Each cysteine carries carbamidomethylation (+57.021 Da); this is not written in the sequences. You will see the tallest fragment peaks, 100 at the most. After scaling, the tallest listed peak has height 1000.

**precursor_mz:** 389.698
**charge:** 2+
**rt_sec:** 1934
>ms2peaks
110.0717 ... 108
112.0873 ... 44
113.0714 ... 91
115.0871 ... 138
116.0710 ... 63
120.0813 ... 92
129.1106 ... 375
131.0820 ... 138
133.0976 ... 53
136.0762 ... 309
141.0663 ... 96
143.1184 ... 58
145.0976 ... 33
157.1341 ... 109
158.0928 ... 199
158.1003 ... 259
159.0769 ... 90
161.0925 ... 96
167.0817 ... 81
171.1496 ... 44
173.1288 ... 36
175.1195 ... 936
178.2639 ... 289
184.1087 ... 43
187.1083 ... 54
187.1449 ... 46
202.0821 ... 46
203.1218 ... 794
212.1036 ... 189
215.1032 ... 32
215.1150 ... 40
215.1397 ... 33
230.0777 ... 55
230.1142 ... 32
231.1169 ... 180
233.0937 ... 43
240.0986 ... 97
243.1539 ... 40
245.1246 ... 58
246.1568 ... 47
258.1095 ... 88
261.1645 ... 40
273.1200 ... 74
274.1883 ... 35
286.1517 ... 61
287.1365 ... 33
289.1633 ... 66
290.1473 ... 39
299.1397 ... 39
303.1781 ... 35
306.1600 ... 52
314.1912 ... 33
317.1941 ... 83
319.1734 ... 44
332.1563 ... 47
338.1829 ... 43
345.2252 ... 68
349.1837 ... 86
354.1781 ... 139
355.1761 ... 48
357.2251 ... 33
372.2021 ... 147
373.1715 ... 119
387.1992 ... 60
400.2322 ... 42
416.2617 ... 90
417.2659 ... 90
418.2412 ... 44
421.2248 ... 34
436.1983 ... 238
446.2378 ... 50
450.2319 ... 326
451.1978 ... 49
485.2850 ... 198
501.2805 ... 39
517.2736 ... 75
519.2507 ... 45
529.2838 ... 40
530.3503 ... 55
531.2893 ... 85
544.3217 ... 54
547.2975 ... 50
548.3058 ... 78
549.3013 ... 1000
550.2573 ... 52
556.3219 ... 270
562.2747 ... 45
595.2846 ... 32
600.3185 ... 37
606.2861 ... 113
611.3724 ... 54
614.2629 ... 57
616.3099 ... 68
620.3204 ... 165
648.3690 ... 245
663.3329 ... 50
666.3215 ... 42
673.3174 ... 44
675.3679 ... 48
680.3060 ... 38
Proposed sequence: GTAIM[Oxidation]NR
Reliability: good, 90%
Also possible: -
Mods: oxidation on M5 | Chemical formula: C30H55N11O11S | Calculated mass: 777.3803 Da | Matched intensity: 25% | Protein's organism: Rhizobium etli | Observed mass: 777.381 Da | Order not fixed by the main ion series: G1-T2
What each peak is: y_1 at 175.1195 | y_5-CH4SO at 556.3219 | y_3 at 436.1983 | y_1-NH3 at 158.0928 | y_4-CH4SO at 485.2850 | b_3-H2O at 212.1036 | y_5 at 620.3204 | y_3-CH4SO at 372.2021 | a_2 at 131.0820 | b_2-H2O at 141.0663 | b_2 at 159.0769 | y_2 at 289.1633 | imm. R-NH3 at 112.0873 | b_3 at 230.1142

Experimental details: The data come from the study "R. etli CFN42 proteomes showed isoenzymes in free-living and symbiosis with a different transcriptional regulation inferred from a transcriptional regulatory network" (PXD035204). The sample material stems from Rhizobium etli CFN 42. Recorded for this sample: strain: CFN42; material: free-living cells; setting: free-living culture; time: 6 h growth; medium: minimal medium with ammonium chloride and succinate. The digestion used trypsin. Fragmentation was carried out by HCD, with LTQ as the instrument.